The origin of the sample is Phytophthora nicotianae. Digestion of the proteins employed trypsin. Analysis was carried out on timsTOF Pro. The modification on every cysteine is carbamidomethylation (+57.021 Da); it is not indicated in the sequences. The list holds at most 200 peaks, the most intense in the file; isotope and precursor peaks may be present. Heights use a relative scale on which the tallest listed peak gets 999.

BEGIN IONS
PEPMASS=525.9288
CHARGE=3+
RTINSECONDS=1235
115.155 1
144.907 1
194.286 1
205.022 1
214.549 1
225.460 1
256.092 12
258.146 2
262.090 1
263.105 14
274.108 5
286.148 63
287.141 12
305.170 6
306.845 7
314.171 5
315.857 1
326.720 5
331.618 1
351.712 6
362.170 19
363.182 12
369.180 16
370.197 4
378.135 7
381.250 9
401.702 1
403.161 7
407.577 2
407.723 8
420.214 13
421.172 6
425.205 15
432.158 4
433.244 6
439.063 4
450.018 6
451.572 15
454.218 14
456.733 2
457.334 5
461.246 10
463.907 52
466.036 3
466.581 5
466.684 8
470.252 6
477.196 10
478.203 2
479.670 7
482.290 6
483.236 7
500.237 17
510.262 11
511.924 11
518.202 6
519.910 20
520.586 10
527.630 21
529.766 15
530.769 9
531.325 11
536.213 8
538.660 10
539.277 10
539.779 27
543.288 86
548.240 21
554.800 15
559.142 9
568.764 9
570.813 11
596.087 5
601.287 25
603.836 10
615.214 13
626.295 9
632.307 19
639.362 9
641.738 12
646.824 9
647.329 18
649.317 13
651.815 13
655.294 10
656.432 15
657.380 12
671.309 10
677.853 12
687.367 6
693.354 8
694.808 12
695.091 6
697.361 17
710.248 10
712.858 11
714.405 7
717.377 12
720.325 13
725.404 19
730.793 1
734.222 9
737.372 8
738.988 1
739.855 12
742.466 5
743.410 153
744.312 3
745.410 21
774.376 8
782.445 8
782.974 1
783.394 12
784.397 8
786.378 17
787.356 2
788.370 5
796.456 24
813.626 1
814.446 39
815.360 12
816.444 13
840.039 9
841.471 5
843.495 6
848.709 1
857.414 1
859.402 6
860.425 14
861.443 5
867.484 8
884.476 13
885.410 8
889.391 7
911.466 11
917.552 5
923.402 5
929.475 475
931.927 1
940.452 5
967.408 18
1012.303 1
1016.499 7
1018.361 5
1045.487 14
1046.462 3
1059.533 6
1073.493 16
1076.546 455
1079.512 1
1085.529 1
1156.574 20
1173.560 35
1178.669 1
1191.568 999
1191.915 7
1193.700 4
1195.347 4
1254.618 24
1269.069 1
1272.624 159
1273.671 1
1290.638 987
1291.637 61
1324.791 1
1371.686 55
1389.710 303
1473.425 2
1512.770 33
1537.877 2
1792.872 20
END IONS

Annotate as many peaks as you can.
y5 (543.29), y7 (743.41), y8 (814.45), y8^2+ (407.72), y9 (929.48), y10 (1076.55), y11 (1191.57), y12 (1290.64), y13 (1389.71), y13^3+ (463.91), b5 (500.24), y7-H2O (725.40), y9-H2O (911.47), y10-H2O^2+ (529.77), y11-H2O (1173.56), y12-H2O (1272.62), y13-H2O (1371.69), b8-H2O (815.36), b13-NH3^2+ (671.31), a3 (258.15), DF internal (263.11), VVD internal (314.17), VDF internal (362.17), FN(deam)AS internal (421.17), y12 13C (1291.64)

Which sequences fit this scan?
1. GEVVDFN(deam)ASIHTSAK	99%